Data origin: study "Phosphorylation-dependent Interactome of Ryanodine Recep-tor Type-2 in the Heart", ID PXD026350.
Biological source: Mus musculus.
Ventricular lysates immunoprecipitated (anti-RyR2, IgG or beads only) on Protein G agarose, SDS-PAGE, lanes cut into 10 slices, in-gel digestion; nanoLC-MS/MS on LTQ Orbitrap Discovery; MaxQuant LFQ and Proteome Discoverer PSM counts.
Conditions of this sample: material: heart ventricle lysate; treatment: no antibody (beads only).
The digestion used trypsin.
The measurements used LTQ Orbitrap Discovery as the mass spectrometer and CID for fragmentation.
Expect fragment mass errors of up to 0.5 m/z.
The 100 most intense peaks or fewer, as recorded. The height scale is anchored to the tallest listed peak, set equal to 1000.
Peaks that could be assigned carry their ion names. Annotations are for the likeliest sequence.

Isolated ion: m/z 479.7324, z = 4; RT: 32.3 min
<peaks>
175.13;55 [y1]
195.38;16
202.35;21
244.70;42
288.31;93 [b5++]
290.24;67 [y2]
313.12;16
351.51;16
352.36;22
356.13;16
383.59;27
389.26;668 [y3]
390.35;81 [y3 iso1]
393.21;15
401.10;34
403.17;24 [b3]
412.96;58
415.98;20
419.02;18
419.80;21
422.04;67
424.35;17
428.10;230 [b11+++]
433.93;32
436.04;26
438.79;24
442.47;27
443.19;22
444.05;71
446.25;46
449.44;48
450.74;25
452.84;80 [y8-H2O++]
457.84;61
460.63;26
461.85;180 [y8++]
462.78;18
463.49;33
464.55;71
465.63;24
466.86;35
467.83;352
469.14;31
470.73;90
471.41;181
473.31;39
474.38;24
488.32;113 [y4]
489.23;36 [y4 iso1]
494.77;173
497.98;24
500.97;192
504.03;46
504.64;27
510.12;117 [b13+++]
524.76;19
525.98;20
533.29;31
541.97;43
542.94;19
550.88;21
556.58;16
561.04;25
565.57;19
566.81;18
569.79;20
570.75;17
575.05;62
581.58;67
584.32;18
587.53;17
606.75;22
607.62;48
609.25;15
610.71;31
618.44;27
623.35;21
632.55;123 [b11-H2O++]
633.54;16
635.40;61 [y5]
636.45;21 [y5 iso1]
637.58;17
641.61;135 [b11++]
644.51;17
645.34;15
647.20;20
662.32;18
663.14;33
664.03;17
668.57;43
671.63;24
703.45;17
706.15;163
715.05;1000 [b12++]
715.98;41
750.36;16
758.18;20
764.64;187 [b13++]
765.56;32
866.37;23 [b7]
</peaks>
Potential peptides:
- [Carbamidomethyl]-HAHGDQYKATDFVVDR: uncertain, 45%
- HAH[Carbamidomethyl]GDQYKATDFVVDR: outside chance, 15%
- H[Carbamidomethyl]AHGDQYKATDFVVDR: outside chance, 10%
Same sequence; the site is what is uncertain.
Neutral mass: 1914.900 Da